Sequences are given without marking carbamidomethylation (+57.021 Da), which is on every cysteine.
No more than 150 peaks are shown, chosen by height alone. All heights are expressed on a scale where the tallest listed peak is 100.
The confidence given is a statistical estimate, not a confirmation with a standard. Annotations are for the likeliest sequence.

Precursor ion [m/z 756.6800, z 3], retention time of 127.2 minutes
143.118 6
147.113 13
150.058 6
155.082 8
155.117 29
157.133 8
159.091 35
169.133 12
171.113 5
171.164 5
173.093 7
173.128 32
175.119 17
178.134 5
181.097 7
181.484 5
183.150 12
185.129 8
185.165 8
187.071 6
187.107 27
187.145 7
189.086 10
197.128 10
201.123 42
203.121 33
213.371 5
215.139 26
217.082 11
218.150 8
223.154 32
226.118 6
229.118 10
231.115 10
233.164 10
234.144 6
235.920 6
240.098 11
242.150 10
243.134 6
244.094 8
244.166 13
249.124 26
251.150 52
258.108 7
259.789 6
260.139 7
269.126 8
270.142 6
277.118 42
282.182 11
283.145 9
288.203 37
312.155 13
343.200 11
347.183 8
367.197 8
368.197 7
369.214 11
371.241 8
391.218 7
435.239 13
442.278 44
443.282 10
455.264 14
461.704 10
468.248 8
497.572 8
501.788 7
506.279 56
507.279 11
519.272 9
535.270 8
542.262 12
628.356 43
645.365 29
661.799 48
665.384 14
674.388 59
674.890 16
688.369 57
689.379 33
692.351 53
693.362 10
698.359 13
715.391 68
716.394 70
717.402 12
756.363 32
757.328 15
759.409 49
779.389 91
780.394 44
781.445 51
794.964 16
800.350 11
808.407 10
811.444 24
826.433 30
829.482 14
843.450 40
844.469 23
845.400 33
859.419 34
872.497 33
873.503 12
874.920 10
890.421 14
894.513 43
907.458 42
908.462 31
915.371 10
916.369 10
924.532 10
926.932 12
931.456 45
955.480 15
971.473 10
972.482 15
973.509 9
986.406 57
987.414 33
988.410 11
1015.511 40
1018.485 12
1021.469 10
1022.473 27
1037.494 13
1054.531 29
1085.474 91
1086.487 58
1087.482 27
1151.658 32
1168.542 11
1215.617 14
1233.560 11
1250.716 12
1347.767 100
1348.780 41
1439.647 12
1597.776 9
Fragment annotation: 175.119 [y1], 288.203 [y2], 435.239 [y3], 506.279 [y4], 692.351 [y5], 779.389 [y6], 907.458 [y7], 217.082 [b2], 800.350 [b6], 915.371 [b7], 986.406 [b8], 1085.474 [b9], 371.241 [y3-CH4SO], 442.278 [y4-CH4SO], 628.356 [y5-CH4SO], 715.391 [y6-CH4SO], 843.450 [y7-CH4SO], 890.421 [y7-NH3], 1018.485 [y8-H2O], 312.155 [b3-H2O], 1021.469 [b9-CH4SO], 1168.542 [b10-CH4SO], 189.086 [a2], 159.091 [imm. W], 443.282 [y4-CH4SO 13C], 507.279 [y4 13C], 780.394 [y6 13C], 908.462 [y7 13C], 916.369 [b7 13C], 987.414 [b8 13C], 988.410 [b8 13C2]
Call: DTLM[Oxidation]WHDAVFEQSWAM[Oxidation]LR
How sure: secure
Calculated monoisotopic mass: 2267.0140 Da | Precursor mass error: +1.9 ppm | Explained intensity: 31% | Backbone bonds with an ion: 12 of 17 | Order not shown by the fragments: D1-T2, L3-H6, F10-E11

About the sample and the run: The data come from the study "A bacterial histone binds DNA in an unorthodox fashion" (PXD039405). The peptides result from digestion with trypsin. The fragmentation method was HCD.